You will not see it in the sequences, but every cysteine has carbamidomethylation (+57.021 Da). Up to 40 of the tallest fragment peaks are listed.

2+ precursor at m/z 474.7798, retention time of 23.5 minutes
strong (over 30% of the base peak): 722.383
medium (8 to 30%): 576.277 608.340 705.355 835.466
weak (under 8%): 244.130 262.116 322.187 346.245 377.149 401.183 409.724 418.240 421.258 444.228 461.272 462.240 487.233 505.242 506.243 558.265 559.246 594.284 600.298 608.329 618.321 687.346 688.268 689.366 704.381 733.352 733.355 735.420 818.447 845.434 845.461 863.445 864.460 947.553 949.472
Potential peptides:
  IINFDKAK, 99%
PTMs: none
Precursor error: +1.1 ppm
Bonds covered: 5 of 7
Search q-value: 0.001
Organism: Chryseobacterium nematophagum
Residues whose order the peaks leave open: K6-K8
Peak identities:
  244.130 internal-DK
  346.245 y3
  409.724 y7-NH3^2
  418.240 y7^2
  461.272 y4
  505.242 internal-NFDK
  608.340 y5
  705.355 y6-NH3
  722.383 y6
  818.447 y7-NH3
  835.466 y7

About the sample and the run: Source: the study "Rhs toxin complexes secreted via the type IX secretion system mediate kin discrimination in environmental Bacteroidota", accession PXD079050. The sample under study is from Chryseobacterium nematophagum. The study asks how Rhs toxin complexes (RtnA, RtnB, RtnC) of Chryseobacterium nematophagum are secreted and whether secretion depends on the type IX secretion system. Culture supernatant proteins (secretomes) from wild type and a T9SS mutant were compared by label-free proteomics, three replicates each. Conditions of this sample: material: culture supernatant (secreted proteins); time: overnight culture; extract: TCA precipitation. Enzyme: trypsin. Spectra from timsTOF HT.